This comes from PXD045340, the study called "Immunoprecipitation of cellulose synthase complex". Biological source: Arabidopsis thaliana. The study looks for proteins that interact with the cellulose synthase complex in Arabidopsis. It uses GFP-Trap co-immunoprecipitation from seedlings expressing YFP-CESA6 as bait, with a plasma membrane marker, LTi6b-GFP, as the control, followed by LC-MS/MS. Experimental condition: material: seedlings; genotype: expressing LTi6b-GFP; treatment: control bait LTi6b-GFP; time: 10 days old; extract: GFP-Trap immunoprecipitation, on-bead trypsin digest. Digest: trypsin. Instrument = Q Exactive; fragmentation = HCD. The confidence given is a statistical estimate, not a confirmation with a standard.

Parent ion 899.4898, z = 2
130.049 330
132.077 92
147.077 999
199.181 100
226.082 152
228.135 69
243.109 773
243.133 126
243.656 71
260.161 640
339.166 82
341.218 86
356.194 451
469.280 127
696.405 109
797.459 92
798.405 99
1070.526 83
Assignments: y1 147.077, y2 260.161, b2 243.109, b3 356.194, b4 469.280, b6 696.405, b7 797.459, y1-NH3 130.049, y2-NH3 243.133, b2-NH3 226.082, b3-NH3 339.166, internal LN 228.135, internal ILN 341.218
Plausible peptides:
- NQILNLTTDNANILLQ (good, 90%)
Modifications: none | Molecular formula: C77H132N22O27 | Theoretical neutral mass: 1796.9632 Da | Mass error: +1.0 ppm | Matched intensity: 90% | Cleavages seen: 7 of 15 | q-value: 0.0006 | Organism: Homo sapiens | Order not fixed by the main ion series: N1-Q2, N5-L6, T8-L14